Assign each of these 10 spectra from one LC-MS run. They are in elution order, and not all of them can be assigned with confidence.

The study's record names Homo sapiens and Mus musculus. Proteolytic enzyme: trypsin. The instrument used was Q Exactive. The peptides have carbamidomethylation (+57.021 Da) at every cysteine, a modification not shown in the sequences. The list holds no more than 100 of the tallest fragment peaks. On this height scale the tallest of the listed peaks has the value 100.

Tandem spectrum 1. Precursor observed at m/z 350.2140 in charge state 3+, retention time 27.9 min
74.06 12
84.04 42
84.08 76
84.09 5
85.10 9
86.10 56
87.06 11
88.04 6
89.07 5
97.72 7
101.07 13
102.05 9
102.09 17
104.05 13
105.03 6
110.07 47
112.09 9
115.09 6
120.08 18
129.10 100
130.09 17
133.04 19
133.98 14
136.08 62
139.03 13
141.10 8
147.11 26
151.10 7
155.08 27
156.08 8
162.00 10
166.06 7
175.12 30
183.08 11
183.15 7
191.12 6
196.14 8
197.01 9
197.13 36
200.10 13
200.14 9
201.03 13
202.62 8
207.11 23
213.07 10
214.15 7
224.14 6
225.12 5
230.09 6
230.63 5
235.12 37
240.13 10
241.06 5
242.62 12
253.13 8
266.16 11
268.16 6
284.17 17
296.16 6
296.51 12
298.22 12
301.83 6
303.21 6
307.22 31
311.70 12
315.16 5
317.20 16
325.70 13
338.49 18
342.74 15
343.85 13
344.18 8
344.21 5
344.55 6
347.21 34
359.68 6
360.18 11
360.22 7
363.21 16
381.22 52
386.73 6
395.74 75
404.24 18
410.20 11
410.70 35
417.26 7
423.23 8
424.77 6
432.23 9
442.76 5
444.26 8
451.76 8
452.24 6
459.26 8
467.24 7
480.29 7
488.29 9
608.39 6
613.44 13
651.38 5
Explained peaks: 147.11: y1; 74.06: y1(2+); 284.17: y2; 381.22: y3; 191.12: y3(2+); 480.29: y4; 608.39: y5; 404.24: y7(2+); 451.76: b8(2+); 129.10: y1-H2O; 130.09: y1-NH3; 266.16: y2-H2O; 363.21: y3-H2O; 360.22: y6-NH3(2+); 395.74: y7-NH3(2+); 224.14: b2-H2O; 225.12: b2-NH3; 296.16: b3-NH3; 423.23: b4-H2O; 651.38: b6-NH3; 325.70: b6-H2O(2+); 442.76: b8-H2O(2+); 101.07: a1; 214.15: a2; 344.21: precursor-H2O(3+); 84.04: imm. Q-NH3; 84.08: imm. K-NH3; 86.10: imm. L/I; 110.07: imm. H; 344.55: precursor-H2O(3+) M+1
Peptide: QLAQKVPHK [0.99]
Theoretical neutral mass: 1047.6189 Da | Matched intensity: 43%

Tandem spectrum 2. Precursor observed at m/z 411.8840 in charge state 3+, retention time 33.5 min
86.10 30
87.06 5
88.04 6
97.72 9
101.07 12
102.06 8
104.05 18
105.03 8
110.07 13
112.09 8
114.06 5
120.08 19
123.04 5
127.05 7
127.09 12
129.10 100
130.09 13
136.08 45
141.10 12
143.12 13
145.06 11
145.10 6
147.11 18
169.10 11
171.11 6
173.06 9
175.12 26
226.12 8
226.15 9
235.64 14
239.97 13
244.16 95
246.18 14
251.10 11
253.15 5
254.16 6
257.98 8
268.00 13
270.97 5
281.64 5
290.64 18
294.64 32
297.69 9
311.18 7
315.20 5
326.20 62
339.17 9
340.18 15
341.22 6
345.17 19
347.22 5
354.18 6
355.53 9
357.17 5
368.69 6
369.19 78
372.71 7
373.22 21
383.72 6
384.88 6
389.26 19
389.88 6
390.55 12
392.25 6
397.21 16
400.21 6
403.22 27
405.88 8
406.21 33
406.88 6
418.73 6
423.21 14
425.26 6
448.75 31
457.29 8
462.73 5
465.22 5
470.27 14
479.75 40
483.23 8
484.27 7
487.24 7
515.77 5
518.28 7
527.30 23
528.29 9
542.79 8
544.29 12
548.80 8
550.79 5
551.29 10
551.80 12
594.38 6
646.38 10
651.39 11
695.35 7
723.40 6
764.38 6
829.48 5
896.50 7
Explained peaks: 175.12: y1; 373.22: y3; 470.27: y4; 235.64: y4(2+); 527.30: y5; 145.06: b2; 544.29: b5; 354.18: b6(2+); 127.05: b2-H2O; 345.17: b6-H2O(2+); 405.88: precursor-H2O(3+); 406.21: precursor-NH3(3+); 88.04: imm. D; 112.09: imm. R-NH3; 136.08: imm. Y
Peptide: SGRDKYGPPTR [0.98]
Theoretical neutral mass: 1232.6262 Da | Matched intensity: 18%

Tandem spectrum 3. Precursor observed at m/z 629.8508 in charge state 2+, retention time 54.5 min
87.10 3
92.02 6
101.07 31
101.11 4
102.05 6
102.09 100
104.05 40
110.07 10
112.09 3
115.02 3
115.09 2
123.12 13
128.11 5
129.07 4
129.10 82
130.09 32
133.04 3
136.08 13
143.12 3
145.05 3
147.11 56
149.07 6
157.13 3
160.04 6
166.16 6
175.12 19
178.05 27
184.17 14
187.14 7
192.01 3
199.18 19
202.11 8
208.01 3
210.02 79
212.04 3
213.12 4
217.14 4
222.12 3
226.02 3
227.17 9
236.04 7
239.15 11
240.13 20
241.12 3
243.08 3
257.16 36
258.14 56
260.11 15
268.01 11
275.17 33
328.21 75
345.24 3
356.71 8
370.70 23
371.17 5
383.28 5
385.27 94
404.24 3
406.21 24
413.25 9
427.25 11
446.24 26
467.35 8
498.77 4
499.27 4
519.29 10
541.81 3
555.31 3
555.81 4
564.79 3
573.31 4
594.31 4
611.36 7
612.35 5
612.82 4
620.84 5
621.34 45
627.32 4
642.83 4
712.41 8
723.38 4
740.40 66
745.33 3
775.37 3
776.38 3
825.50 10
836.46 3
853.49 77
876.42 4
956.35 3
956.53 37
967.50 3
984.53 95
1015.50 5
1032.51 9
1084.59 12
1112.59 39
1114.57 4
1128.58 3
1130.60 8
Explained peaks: 147.11: y1; 275.17: y2; 406.21: y3; 519.29: y4; 876.42: y7; 1032.51: y8; 573.31: y9(2+); 227.17: b2; 383.28: b3; 611.36: b5; 740.40: b6; 370.70: b6(2+); 853.49: b7; 427.25: b7(2+); 984.53: b8; 1112.59: b9; 129.10: y1-H2O; 130.09: y1-NH3; 257.16: y2-H2O; 258.14: y2-NH3; 1015.50: y8-NH3; 1128.58: y9-NH3; 564.79: y9-NH3(2+); 723.38: b6-NH3; 836.46: b7-NH3; 967.50: b8-NH3; 199.18: a2; 712.41: a6; 825.50: a7; 956.53: a8; 1084.59: a9; 620.84: precursor-H2O(2+); 621.34: precursor-NH3(2+); 260.11: int MQ; 101.07: imm. Q; 101.11: imm. K; 102.05: imm. E; 104.05: imm. M; 112.09: imm. R-NH3
Peptide: IIRNNELMQK [0.99]
Theoretical neutral mass: 1257.6863 Da | Matched intensity: 57%

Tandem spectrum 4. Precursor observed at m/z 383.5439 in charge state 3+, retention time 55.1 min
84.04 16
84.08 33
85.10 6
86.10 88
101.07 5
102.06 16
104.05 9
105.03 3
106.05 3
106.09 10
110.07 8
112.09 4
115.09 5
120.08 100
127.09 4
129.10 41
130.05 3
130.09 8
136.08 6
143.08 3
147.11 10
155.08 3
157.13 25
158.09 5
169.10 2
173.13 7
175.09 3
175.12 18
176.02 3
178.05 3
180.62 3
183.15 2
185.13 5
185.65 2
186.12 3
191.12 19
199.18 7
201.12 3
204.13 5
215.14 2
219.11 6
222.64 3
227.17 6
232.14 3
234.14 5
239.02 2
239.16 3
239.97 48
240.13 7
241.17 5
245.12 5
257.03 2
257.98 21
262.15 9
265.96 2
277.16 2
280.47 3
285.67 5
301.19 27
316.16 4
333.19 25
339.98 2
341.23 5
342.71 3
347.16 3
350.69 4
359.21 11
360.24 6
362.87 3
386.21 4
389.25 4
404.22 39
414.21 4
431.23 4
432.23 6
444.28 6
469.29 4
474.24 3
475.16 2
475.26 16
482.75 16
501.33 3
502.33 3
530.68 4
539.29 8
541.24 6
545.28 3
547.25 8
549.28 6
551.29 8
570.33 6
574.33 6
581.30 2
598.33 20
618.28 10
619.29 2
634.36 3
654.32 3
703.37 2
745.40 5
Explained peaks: 175.12: y1; 262.15: y2; 333.19: y3; 404.22: y4; 551.29: y5; 482.75: y8(2+); 539.29: y9(2+); 185.13: b2; 341.23: b3; 469.29: b4; 598.33: b5; 745.40: b6; 158.09: y1-NH3; 245.12: y2-NH3; 316.16: y3-NH3; 386.21: y4-H2O; 474.24: y8-NH3(2+); 581.30: b5-NH3; 157.13: a2; 570.33: a5; 115.09: int AA-CO; 143.08: int AA; 191.12: int FA-CO; 219.11: int FA; 414.21: int RQE; 84.04: imm. E-H2O; 86.10: imm. L/I; 101.07: imm. Q; 102.06: imm. E; 112.09: imm. R-NH3; 120.08: imm. F
Peptide: ALRQEFAASR [0.99]
Theoretical neutral mass: 1147.6098 Da | Matched intensity: 51%

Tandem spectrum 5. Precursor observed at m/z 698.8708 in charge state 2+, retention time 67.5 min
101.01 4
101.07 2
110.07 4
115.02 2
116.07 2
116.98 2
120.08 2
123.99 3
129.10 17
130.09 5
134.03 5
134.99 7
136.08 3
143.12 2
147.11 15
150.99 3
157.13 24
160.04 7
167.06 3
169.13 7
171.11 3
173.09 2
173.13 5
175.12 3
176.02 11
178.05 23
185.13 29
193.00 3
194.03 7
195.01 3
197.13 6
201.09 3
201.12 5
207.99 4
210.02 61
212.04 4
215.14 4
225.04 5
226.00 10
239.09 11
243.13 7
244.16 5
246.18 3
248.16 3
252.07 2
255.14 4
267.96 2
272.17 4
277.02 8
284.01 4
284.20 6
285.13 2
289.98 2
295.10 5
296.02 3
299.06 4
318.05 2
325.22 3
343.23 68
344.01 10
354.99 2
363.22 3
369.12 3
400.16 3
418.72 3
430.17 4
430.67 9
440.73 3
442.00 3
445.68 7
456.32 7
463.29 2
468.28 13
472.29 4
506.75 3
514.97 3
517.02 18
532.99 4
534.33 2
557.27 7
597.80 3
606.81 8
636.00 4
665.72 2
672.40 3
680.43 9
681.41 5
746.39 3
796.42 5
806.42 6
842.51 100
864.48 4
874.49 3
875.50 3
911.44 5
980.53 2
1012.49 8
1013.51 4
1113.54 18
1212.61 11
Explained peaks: 147.11: y1; 248.16: y2; 463.29: y4; 534.33: y5; 796.42: y7; 911.44: y8; 1012.49: y9; 506.75: y9(2+); 1113.54: y10; 557.27: y10(2+); 1212.61: y11; 606.81: y11(2+); 185.13: b2; 284.20: b3; 129.10: y1-H2O; 130.09: y1-NH3; 597.80: y11-H2O(2+); 468.28: b5-H2O; 157.13: a2; 120.08: imm. F
Peptide: AIVTTDDFASKTK [0.99]
Theoretical neutral mass: 1395.7246 Da | Matched intensity: 24%

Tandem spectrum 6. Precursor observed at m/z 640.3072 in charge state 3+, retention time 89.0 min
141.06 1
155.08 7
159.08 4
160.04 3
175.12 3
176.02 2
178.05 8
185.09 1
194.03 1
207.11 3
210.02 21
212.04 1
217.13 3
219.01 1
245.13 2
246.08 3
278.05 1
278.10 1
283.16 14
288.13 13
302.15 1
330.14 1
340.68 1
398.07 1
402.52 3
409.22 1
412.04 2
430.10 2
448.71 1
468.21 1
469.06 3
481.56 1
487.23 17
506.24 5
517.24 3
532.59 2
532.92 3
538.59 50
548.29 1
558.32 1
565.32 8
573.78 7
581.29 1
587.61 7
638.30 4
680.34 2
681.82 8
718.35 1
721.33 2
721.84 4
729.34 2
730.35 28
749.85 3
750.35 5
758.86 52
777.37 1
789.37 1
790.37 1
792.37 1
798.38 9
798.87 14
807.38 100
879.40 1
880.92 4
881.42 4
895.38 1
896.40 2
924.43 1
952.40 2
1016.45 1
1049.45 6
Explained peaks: 175.12: y1; 565.32: y4; 283.16: y4(2+); 680.34: y5; 340.68: y5(2+); 448.71: y7(2+); 517.24: y8(2+); 573.78: y9(2+); 638.30: y10(2+); 681.82: y11(2+); 730.35: y12(2+); 758.86: y13(2+); 807.38: y14(2+); 538.59: y14(3+); 880.92: y15(2+); 587.61: y15(3+); 924.43: y16(2+); 159.08: b2; 548.29: y4-NH3; 879.40: y7-NH3; 1016.45: y8-NH3; 721.33: y12-H2O(2+); 721.84: y12-NH3(2+); 749.85: y13-H2O(2+); 750.35: y13-NH3(2+); 798.38: y14-H2O(2+); 798.87: y14-NH3(2+); 141.06: b2-H2O; 288.13: b3-H2O; 155.08: int PG; 185.09: int PS; 217.13: int FP-CO; 245.13: int FP; 302.15: int FPG; 468.21: int PGPSE; 581.29: int PGPSEL; 881.42: y15(2+) M+1
Peptide: ASFPGPSELHSEDSRFR [0.99]
Theoretical neutral mass: 1917.8969 Da | Matched intensity: 78%

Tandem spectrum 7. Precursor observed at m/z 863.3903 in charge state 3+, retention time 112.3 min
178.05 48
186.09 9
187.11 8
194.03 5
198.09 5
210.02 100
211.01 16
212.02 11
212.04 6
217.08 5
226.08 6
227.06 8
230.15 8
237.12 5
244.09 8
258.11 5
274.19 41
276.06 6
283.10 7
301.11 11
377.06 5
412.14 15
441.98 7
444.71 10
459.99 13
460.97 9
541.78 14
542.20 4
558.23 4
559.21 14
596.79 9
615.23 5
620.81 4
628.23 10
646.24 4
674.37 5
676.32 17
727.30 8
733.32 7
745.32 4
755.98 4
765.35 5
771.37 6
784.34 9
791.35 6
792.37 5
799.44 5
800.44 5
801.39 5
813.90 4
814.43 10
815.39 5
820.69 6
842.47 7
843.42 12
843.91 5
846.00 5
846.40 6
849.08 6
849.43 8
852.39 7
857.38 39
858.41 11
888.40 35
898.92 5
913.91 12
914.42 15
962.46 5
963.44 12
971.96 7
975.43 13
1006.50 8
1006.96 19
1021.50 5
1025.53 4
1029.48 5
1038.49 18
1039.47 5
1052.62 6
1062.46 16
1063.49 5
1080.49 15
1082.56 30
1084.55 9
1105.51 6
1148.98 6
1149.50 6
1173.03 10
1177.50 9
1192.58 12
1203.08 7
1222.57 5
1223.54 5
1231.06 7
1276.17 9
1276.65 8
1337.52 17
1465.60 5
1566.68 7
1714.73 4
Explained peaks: 274.19: y2; 676.32: y6; 791.35: y7; 888.40: y8; 444.71: y8(2+); 975.43: y9; 1062.46: y10; 1177.50: y11; 1337.52: y12; 1465.60: y13; 733.32: y13(2+); 1566.68: y14; 857.38: y15(2+); 913.91: y16(2+); 963.44: y17(2+); 1006.96: y18(2+); 1080.49: y19(2+); 1173.03: y21(2+); 244.09: b2; 301.11: b3; 226.08: b2-H2O; 227.06: b2-NH3; 283.10: b3-H2O; 412.14: b4-NH3; 558.23: b5-H2O; 559.21: b5-NH3; 646.24: b6-NH3; 1148.98: b21-H2O(2+); 914.42: y16(2+) M+1
Peptide: QDGQFSVLFTKCDSSPDSAEDVR [0.99]
Theoretical neutral mass: 2587.1497 Da | Matched intensity: 37%

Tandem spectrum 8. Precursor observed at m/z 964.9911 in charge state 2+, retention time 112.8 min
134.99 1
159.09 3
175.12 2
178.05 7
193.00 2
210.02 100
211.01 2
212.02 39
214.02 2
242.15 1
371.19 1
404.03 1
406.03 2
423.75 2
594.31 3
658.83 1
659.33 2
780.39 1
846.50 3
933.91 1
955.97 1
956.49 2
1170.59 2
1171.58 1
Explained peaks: 175.12: y1; 846.50: y7; 594.31: y10(2+); 658.83: y11(2+); 242.15: b3; 371.19: b4; 1170.59: y10-NH3; 955.97: precursor-H2O(2+); 956.49: precursor-NH3(2+); 659.33: y11(2+) M+1
Peptide: AAVELEEPEDARIMLSR [0.90]
Theoretical neutral mass: 1927.9673 Da | Matched intensity: 10%

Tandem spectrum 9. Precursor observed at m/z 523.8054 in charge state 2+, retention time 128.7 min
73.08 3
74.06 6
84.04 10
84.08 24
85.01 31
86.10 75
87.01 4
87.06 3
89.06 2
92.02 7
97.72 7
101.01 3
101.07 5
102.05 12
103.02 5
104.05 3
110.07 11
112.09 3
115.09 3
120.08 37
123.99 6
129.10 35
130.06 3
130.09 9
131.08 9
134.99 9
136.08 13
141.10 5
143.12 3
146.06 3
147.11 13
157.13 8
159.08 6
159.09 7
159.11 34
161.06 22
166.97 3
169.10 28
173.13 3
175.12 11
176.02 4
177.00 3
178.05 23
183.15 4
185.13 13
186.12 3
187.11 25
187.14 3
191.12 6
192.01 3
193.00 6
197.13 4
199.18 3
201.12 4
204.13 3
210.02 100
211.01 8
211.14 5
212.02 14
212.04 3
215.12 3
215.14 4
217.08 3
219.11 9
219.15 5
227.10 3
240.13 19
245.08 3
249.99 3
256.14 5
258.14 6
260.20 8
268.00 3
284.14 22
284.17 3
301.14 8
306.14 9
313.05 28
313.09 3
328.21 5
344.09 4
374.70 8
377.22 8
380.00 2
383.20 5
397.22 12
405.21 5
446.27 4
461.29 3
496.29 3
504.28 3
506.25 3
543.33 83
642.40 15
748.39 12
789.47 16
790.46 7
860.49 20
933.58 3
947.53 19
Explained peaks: 147.11: y1; 260.20: y2; 446.27: y3; 543.33: y4; 642.40: y5; 789.47: y6; 860.49: y7; 947.53: y8; 187.11: b2; 258.14: b3; 405.21: b4; 504.28: b5; 129.10: y1-H2O; 130.09: y1-NH3; 169.10: b2-H2O; 240.13: b3-H2O; 159.11: a2; 377.22: a4; 306.14: int SAF; 383.20: int VPW; 397.22: int PWI; 496.29: int VPWI; 84.08: imm. K-NH3; 86.10: imm. L/I; 120.08: imm. F; 159.09: imm. W
Peptide: VSAFVPWIK [0.99]
Theoretical neutral mass: 1045.5961 Da | Matched intensity: 47%

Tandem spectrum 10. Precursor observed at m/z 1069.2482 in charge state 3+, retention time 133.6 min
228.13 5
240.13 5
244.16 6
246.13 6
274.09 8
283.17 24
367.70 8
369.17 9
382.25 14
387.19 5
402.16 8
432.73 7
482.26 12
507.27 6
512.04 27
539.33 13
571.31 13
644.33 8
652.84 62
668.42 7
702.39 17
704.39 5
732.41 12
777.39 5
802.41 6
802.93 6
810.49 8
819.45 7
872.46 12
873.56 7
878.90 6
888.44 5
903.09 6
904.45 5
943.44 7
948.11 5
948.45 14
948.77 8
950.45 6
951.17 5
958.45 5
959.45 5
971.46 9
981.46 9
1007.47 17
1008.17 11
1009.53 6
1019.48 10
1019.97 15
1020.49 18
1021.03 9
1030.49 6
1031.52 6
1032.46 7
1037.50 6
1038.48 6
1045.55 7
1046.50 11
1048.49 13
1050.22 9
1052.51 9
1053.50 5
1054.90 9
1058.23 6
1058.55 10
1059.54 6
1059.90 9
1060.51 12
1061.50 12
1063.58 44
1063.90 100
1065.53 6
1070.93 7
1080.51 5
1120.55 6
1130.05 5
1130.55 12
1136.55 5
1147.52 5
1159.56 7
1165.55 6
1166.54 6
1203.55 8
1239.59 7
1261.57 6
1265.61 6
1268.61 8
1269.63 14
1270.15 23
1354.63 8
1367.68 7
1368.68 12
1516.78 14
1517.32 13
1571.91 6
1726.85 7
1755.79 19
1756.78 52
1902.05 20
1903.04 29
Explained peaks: 507.27: y4; 367.70: y6(2+); 652.84: y11(2+); 228.13: b2; 668.42: b6; 732.41: b14(2+); 1902.05: b18; 1046.50: y9-NH3; 644.33: y11-NH3(2+); 1063.58: precursor-NH3(3+)
Peptide: NIKVGRPSNIGQAQPIIDQLAEEARAFNR [0.60]; else other [0.40]